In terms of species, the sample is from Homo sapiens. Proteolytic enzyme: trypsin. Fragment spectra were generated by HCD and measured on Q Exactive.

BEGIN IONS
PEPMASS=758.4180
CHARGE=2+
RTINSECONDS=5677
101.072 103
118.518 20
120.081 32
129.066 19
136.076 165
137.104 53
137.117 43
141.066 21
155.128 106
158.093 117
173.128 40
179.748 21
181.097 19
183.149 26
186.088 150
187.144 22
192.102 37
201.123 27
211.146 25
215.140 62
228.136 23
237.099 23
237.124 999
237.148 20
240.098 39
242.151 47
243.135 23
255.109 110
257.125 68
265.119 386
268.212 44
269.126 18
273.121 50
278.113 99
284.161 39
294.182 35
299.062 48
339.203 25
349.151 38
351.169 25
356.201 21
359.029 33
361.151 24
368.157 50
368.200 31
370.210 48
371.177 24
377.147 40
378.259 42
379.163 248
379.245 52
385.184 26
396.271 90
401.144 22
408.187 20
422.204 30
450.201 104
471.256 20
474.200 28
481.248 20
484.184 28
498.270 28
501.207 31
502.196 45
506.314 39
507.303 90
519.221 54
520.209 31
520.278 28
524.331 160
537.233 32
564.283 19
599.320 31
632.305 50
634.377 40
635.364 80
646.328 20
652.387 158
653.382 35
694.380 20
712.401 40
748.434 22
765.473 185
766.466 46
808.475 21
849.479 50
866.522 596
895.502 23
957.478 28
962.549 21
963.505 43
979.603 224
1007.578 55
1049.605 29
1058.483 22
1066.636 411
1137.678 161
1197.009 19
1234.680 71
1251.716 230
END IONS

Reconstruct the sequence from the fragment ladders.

The precursor's neutral mass is 1514.821 Da, given m/z 758.4180 and charge 2+.

We read the y series from the C-terminus, starting from water plus a proton (19.018):
y1 155.128: +136.110 = K(+8.01)
y2 268.212: +113.084 = L/I
y3 396.271: +128.059 = Q
y4 524.331: +128.060 = Q
y5 652.387: +128.056 = Q
y6 765.473: +113.086 = L/I
y7 866.522: +101.049 = T
y8 979.603: +113.081 = L/I
y9 1066.636: +87.033 = S
y10 1137.678: +71.042 = A
y11 1251.716: +114.038 = N
From the last y ion to the intact peptide (MH+): 264.11 = tentatively T + Y, order unknown

b ladder, starting at 1.007 for a proton, read from the N-terminus:
b2 265.119: +264.112 = tentatively T + Y, order unknown
b3 379.163: +114.044 = N
b4 450.201: +71.038 = A
b5 537.233: +87.032 = S

Together the steps give {264.112}NASLTLQQQLK[Label:13C(6)15N(2)], with each open stretch written as its mass. Leu and Ile weigh the same, so both are written L.

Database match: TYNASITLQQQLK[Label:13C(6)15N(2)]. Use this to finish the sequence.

Gap 264.112 -> TY (264.111)
Calculated mass 1514.818 Da; observed 1514.821 Da.

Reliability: confident, 99%
Annotation: y1+ (155.128), y2+ (268.212), y3+ (396.271), y4+ (524.331), y5+ (652.387), y6+ (765.473), y7+ (866.522), y8+ (979.603), y9+ (1066.636), y10+ (1137.678), y11+ (1251.716), b2+ (265.119), b3+ (379.163), b4+ (450.201), b5+ (537.233), y1-H2O+ (137.117), y3-H2O+ (378.259), y3-NH3+ (379.245), y4-NH3+ (507.303), y5-NH3+ (635.364), y9-NH3+ (1049.605), y11-NH3+ (1234.680), b3-H2O+ (361.151), b5-H2O+ (519.221), b5-NH3+ (520.209), b6-H2O+ (632.305), a2+ (237.124), a3+ (351.169), a4+ (422.204), int NA-CO (158.093), int SI-CO (173.128), int NA (186.088), int IT-CO (187.144), int SI (201.123), int IT (215.140), int LQ (242.151), int NAS-H2O (255.109), int QQ (257.125), int NAS (273.121), int YN (278.113), int YNA (349.151), int LQQ (370.210), int QQQ (385.184), int TLQQ (471.256), int LQQQ (498.270), Q immonium (101.072), Y immonium (136.076)